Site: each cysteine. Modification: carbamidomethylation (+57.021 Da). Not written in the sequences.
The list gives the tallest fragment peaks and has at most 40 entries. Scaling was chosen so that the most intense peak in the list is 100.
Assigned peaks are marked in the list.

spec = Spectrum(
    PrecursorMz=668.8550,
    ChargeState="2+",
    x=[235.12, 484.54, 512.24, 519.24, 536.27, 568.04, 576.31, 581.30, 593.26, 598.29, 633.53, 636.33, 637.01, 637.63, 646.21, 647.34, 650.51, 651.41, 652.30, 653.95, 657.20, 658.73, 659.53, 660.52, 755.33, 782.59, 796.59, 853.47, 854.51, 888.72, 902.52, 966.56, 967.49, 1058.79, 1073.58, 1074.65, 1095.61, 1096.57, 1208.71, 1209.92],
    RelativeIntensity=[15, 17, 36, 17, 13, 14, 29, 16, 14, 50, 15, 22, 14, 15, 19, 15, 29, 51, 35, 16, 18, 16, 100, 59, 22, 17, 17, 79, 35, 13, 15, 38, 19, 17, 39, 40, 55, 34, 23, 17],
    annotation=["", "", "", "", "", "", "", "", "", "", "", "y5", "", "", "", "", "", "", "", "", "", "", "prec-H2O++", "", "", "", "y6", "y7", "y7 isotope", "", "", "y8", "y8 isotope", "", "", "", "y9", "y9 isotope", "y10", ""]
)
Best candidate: KIEIGCYQGIR
Confidence in the match: tentative
Other possibilities: KIEIGCYQGLR - tentative
Leucine and isoleucine cannot be told apart here.
Precursor neutral mass: 1335.695 Da

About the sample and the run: The sample: organism: Homo sapiens; material: ancient dental calculus; protein fraction: insoluble (GuHCl). Cleavage enzyme: trypsin. Fragments were measured at unit resolution, so match them within 0.5 m/z.